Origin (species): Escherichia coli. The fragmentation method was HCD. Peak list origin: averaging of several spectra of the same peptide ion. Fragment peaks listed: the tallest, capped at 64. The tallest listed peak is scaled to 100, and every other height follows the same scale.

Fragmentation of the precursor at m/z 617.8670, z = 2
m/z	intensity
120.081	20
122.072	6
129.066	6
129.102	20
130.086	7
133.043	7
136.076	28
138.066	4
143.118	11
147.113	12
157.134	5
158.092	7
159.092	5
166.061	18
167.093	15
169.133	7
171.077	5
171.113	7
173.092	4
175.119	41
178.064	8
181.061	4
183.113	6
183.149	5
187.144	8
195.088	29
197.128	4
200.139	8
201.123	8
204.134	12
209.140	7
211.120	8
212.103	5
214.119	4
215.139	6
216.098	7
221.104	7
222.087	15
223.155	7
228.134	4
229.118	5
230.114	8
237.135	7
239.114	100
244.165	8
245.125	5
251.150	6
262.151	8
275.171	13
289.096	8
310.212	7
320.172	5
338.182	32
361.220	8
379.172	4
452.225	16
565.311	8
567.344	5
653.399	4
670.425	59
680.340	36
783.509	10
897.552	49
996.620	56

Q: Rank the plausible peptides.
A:
1) THVNIPLVVSR - almost certain

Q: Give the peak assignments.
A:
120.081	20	n/a
122.072	6	n/a
129.066	6	n/a
129.102	20	n/a
130.086	7	n/a
133.043	7	n/a
136.076	28	n/a
138.066	4	n/a
143.118	11	n/a
147.113	12	n/a
157.134	5	n/a
158.092	7	y1-NH3
159.092	5	n/a
166.061	18	n/a
167.093	15	n/a
169.133	7	n/a
171.077	5	n/a
171.113	7	n/a
173.092	4	n/a
175.119	41	y1
178.064	8	n/a
181.061	4	n/a
183.113	6	n/a
183.149	5	n/a
187.144	8	n/a
195.088	29	n/a
197.128	4	n/a
200.139	8	int(NI-CO)
201.123	8	n/a
204.134	12	n/a
209.140	7	int(HV-CO)
211.120	8	a2
212.103	5	n/a
214.119	4	int(VN)
215.139	6	n/a
216.098	7	n/a
221.104	7	b2-H2O
222.087	15	n/a
223.155	7	n/a
228.134	4	int(NI)
229.118	5	n/a
230.114	8	n/a
237.135	7	int(HV)
239.114	100	b2
244.165	8	n/a
245.125	5	y2-NH3
251.150	6	n/a
262.151	8	y2
275.171	13	n/a
289.096	8	n/a
310.212	7	int(PLV)
320.172	5	b3-H2O
338.182	32	b3
361.220	8	y3
379.172	4	n/a
452.225	16	b4
565.311	8	b5
567.344	5	y10^2
653.399	4	y6-NH3
670.425	59	y6
680.340	36	n/a
783.509	10	y7
897.552	49	y8
996.620	56	y9

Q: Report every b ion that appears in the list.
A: b2, b3, b4 and b5.

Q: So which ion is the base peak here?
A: m/z 239.114 corresponds to b2, i.e. the first 2 residues (TH), charge 1+.

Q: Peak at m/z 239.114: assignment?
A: The ion b2 gives the peak at m/z 239.114; it corresponds to the first 2 residues (TH), charge 1+.